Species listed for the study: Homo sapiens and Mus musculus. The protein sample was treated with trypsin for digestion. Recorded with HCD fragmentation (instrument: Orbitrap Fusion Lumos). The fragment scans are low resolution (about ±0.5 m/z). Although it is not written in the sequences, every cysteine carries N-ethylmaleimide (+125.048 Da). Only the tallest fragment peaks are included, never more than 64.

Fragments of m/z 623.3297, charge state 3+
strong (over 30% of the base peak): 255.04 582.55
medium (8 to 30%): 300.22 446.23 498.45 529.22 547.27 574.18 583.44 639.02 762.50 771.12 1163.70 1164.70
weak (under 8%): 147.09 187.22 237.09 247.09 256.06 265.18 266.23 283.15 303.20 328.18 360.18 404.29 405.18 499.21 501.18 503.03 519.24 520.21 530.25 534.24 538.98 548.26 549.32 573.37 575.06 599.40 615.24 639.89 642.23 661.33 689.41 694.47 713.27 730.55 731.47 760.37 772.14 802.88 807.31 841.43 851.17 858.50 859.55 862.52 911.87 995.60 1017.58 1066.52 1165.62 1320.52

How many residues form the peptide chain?
Number of residues: 16.

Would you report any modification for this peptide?
None to report.

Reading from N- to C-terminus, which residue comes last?
Lysine, written K.

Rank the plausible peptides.
  CVYTIPAHQNLVTGVK (99%)

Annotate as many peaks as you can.
147.09 y1
300.22 a2
303.20 y3
328.18 b2
404.29 y4
498.45 y9^2
547.27 y15^3
574.18 b4-18
575.06 b4-18+i
582.55 y11^2
599.40 y6-17
639.02 y12^2
689.41 y13^2
730.55 y7
771.12 y14^2
858.50 y8
995.60 y9
1066.52 y10
1163.70 y11
1164.70 y11+i

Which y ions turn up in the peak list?
y1, y3, y4, y7, y8, y9, y10, y11, y12, y13, y14 and y15.

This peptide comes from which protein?
U4/U6 small nuclear ribonucleoprotein Prp4 (PRPF4, O43172, Homo sapiens), residues 441 to 456 (shared; other genes: 1).